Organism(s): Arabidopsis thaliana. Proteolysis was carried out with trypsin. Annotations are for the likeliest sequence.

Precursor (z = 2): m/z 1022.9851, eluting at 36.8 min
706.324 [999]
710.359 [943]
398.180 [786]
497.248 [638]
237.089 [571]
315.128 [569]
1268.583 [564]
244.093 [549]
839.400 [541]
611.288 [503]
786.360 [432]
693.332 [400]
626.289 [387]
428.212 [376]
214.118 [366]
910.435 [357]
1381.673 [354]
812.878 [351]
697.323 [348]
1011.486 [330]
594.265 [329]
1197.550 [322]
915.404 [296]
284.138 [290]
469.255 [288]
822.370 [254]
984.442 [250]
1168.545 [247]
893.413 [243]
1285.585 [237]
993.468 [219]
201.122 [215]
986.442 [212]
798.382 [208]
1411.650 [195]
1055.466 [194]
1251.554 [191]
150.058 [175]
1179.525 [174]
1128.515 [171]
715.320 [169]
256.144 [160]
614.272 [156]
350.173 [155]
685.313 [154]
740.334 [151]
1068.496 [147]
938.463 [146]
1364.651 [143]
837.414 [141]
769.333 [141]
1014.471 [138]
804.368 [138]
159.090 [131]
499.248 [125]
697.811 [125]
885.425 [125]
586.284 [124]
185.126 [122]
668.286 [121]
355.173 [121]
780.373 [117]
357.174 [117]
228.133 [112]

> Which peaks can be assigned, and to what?
150.058 → y1+ +M
237.089 → y2+ +S
350.173 → y3+ +L
214.118 → b2+ +VN
497.248 → b4+ +PW
611.288 → b5+ +N
710.359 → b6+ +V
839.400 → b7+ +E
910.435 → b8+ +A
1011.486 → b9+ +T
1068.496 → b10+ +G
1197.550 → b11+ +E
1268.583 → b12+ +A
1381.673 → b13+ +L
594.265 → b5-NH3+
693.332 → b6-NH3+
822.370 → b7-NH3+
893.413 → b8-NH3+
993.468 → b9-H2O+
1251.554 → b12-NH3+
1364.651 → b13-NH3+
469.255 → a4+
1014.471 → precursor-NH3++
185.126 → internal-AL
201.122 → internal-LS
228.133 → internal-LN
244.093 → internal-NE
256.144 → internal-PW-CO
284.138 → internal-PW
315.128 → internal-NEA
357.174 → internal-LNE
398.180 → internal-NPW
428.212 → internal-EALN
626.289 → internal-PWNVE
697.323 → internal-PWNVEA
159.090 → imm. W

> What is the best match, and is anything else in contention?
  VNPWNVEATGEALNEALSM (confidence 0.99)